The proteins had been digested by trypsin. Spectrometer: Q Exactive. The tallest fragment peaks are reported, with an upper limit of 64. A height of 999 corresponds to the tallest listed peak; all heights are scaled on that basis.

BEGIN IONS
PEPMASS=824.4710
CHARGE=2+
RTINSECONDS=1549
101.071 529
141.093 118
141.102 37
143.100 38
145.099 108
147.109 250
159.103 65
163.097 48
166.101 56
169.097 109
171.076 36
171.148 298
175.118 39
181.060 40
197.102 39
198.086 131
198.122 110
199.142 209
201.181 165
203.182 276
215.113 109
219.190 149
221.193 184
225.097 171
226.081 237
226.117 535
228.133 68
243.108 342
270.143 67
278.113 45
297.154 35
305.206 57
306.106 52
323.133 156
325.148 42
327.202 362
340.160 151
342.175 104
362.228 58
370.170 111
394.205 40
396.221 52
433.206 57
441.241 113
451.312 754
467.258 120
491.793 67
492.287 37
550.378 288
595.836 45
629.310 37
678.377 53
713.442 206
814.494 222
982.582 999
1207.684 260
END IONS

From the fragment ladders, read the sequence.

The uncharged mass of the precursor at m/z 824.4710 (2+) is 1646.927 Da.

In the y series, reading runs from the C-terminus and begins at water plus a proton (19.018):
y1 451.312: +432.294 = K(+304.21)
y2 550.378: +99.066 = V
y3 713.442: +163.064 = Y
y4 814.494: +101.052 = T
y6 982.582: +168.088 = possibly A + P (order not shown)
y8 1207.684: +225.102 = possibly P + Q (order not shown)
From the final y ion to the full peptide (MH+): 440.25 = a gap (residues unknown)

With a proton (1.007) as the starting point, the b ladder from the N-terminus reads:
b2 199.142: +198.135 = maybe V + V
b3 327.202: +128.060 = Q
b4 441.241: +114.039 = N

These singly charged ions give only part of the sequence: [gap 198.135]QN[gap 225.102][gap 168.088]TYVK[iTRAQ8plex].

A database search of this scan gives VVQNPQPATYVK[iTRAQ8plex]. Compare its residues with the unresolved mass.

VV accounts for the 198.135 gap (calc. 198.137).
PQ accounts for the 225.102 gap (calc. 225.111).
PA accounts for the 168.088 gap (calc. 168.090).
Calculated mass 1646.930 Da; observed 1646.927 Da.

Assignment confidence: almost certain
Fragment matches: {"101.071": "imm(Q)", "141.102": "internal PA-CO", "169.097": "internal PA", "171.148": "a(2)", "198.122": "internal PQ-CO", "199.142": "b(2)", "215.113": "internal QN-CO", "226.117": "internal PQ", "228.133": "internal VQ", "243.108": "internal QN", "270.143": "internal PAT", "297.154": "internal QPA", "327.202": "b(3)", "340.160": "internal QNP", "342.175": "internal VQN", "394.205": "internal PQPA", "433.206": "internal PATY", "441.241": "b(4)", "451.312": "y(1)", "491.793": "y(6) 2+", "550.378": "y(2)", "595.836": "y(8)-NH3 2+", "713.442": "y(3)", "814.494": "y(4)", "982.582": "y(6)", "1207.684": "y(8)"}